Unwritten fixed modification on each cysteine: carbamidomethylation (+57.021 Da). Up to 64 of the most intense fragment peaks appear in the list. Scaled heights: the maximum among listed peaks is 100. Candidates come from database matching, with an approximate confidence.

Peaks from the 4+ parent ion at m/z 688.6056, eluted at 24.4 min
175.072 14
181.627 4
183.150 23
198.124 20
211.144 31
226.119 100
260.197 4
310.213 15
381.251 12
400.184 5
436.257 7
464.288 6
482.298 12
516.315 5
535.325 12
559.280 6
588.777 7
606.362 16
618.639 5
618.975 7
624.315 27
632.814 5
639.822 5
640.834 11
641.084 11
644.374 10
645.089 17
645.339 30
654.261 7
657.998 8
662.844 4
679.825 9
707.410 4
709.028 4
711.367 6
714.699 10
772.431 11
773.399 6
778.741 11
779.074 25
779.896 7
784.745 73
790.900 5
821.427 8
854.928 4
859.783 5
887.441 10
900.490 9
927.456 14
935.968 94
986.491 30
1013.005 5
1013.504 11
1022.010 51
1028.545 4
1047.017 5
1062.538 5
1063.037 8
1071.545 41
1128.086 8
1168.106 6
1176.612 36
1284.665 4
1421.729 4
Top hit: SSPQPLVATPSQHHQQQQQQQQIK
Assignment confidence: 0.99
Chemical formula: C116H187N39O39
Error: +3.1 ppm
Intensity explained: 84%
Cleavages seen: 17 of 23
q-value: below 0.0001
Observed mass: 2750.393 Da
Peak identities: 226.12: int(PQ), 935.97: y15^2, 784.75: y20^3, 1022.01: y17^2, 1071.55: y18^2, 1176.61: y20^2, 211.14: int(PL), 645.34: y22^4 isotope, 986.49: y16^2, 624.32: y15^3, 183.15: int(PL-CO), 198.12: int(PQ-CO), 645.09: y22^4, 606.36: int(PQPLVA), 310.21: int(PLV), 927.46: y15-NH3^2, 175.07: b2, 381.25: int(PLVA), 535.33: int(PQPLV), 482.30: int(PLVAT), 772.43: y6, 1013.50: y17-NH3^2, 644.37: y5, 887.44: y14^2, 714.70: y18^3, 900.49: y7, 1063.04: y18-NH3^2, 1128.09: y19^2, 658.00: y16^3, 779.90: y12^2, 436.26: int(PQPL), 711.37: y11^2, 1168.11: y20-NH3^2, 1013.01: y17-H2O^2, 400.18: b4, 516.32: y4, 1062.54: y18-H2O^2, 859.78: y22^3, 1028.55: y8, 1284.67: y10, 260.20: y2, 1421.73: y11

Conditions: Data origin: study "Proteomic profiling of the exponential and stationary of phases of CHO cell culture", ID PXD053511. Species of origin: Cricetulus griseus. The digest was prepared with trypsin. The instrument was Orbitrap Eclipse, and the fragmentation method was HCD.